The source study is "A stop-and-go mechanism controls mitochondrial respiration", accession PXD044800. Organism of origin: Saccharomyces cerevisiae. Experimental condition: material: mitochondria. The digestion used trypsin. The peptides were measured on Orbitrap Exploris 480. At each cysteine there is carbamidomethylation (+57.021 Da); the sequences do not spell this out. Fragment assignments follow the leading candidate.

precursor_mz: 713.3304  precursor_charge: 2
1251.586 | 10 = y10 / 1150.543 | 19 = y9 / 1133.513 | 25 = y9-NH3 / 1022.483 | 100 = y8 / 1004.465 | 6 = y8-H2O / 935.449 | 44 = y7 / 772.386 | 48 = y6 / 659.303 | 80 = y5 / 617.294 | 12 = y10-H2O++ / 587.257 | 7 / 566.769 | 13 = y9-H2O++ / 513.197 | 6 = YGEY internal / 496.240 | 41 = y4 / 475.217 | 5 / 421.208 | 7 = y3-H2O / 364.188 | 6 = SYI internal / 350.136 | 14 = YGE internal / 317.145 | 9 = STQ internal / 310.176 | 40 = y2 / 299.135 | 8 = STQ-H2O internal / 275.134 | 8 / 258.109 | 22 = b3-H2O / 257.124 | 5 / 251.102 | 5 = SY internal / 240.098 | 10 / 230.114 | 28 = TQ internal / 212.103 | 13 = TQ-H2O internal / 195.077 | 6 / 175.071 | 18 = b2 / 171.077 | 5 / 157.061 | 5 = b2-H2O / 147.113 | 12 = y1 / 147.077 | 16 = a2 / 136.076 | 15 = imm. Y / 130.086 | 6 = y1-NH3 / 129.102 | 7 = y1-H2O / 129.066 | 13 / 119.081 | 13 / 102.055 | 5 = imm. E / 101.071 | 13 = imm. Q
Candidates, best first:
- SSTQSYIYGEYK (very strong)
Matched intensity: 90%; Bonds covered: 9 of 11; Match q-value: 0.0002; Protein: Small ribosomal subunit protein uS2m (MRP4, P32902); Residues: 204-215; Observed mass: 1424.646 Da